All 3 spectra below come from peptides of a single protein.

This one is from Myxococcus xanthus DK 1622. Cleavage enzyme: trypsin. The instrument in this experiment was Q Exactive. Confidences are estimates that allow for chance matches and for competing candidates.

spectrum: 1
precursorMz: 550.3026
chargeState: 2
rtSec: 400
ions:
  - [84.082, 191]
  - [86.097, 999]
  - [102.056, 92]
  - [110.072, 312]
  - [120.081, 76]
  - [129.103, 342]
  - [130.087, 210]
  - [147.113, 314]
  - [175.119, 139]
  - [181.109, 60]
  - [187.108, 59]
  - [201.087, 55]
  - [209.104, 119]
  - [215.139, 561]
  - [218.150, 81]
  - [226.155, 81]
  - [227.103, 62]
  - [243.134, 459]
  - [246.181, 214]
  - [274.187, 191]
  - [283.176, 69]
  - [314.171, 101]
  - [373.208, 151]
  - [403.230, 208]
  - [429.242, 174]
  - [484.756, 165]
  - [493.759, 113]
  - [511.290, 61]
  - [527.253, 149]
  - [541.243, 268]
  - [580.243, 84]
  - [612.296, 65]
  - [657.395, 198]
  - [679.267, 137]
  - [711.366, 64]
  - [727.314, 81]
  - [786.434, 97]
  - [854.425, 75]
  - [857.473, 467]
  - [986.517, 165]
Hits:
1. IEAEGPKEVK	99%
Annotated peaks:
ion	m/z
y(1)	147.113
y(2)	246.181
y(6)	657.395
y(7)	786.434
y(8)	857.473
y(8)++	429.242
y(9)	986.517
y(9)++	493.759
b(2)	243.134
b(3)	314.171
b(8)	854.425
y(1)-H2O	129.103
y(1)-NH3	130.087
y(9)-H2O++	484.756
a(2)	215.139
internal EA	201.087
internal PK	226.155
internal GPK	283.176
K-NH3 immonium	84.082
L/I immonium	86.097
E immonium	102.056

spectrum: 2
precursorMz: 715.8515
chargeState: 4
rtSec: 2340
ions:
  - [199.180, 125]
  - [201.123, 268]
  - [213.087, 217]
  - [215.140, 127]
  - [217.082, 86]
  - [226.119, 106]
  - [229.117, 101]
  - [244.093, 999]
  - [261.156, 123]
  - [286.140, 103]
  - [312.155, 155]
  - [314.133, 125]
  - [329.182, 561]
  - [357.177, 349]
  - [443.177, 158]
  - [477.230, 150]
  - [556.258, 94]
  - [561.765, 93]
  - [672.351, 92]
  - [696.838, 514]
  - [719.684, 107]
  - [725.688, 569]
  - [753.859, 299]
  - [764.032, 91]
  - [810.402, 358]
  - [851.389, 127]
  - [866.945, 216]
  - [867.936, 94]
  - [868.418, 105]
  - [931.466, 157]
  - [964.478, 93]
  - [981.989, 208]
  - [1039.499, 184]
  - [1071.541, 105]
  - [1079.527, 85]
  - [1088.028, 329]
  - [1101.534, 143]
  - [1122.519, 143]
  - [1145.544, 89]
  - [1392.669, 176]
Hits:
1. AGDIITDPDTEILNPGHHIC[+57.0215]TISEGGK	99%
Annotated peaks:
ion	m/z
y(3)	261.156
y(5)	477.230
y(8)	851.389
y(9)	964.478
y(10)	1101.534
y(13)	1392.669
y(13)++	696.838
y(14)++	753.859
y(15)++	810.402
y(16)++	866.945
y(17)++	931.466
y(18)++	981.989
y(19)++	1039.499
y(20)++	1088.028
y(20)+++	725.688
y(21)++	1145.544
y(21)+++	764.032
b(3)	244.093
b(4)	357.177
a(4)	329.182
internal IS	201.123
internal DP	213.087
internal IT	215.140
internal TD	217.082
internal DI	229.117
internal GDI	286.140
internal TDP	314.133
internal PDTE	443.177
internal PDTEI	556.258

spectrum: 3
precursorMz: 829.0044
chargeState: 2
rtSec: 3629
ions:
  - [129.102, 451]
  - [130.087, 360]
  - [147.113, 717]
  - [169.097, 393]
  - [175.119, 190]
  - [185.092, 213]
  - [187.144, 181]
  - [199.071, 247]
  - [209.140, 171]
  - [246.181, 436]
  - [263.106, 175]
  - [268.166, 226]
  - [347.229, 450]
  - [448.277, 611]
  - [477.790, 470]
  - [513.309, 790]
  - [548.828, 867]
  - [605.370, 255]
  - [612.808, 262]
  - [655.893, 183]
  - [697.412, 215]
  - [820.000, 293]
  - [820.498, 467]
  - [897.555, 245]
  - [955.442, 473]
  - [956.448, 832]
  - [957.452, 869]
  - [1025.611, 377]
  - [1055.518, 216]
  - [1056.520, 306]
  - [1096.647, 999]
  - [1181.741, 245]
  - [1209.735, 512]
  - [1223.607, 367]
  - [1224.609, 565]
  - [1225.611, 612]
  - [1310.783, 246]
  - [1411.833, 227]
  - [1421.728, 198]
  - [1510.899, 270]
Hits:
1. RVLLSSLQGAAITTVK	99%
Annotated peaks:
ion	m/z
y(1)	147.113
y(2)	246.181
y(3)	347.229
y(4)	448.277
b(8)	897.555
b(9)++	477.790
b(10)	1025.611
b(10)++	513.309
b(11)	1096.647
b(11)++	548.828
b(12)	1209.735
b(12)++	605.370
b(13)	1310.783
b(13)++	655.893
b(14)	1411.833
b(15)	1510.899
y(1)-H2O	129.102
y(1)-NH3	130.087
b(14)-H2O++	697.412
a(12)	1181.741
prec-H2O++	820.000
prec-NH3++	820.498

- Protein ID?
  DNA-directed RNA polymerase subunit alpha (rpoA, Q1D748).

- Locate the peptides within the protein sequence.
  RVLLSSLQGAAITTVK (52-67), IEAEGPKEVK (109-118), AGDIITDPDTEILNPGHHICTISEGGK (119-145).

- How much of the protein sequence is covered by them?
  The protein has 340 residues and they cover 53 of them (16%).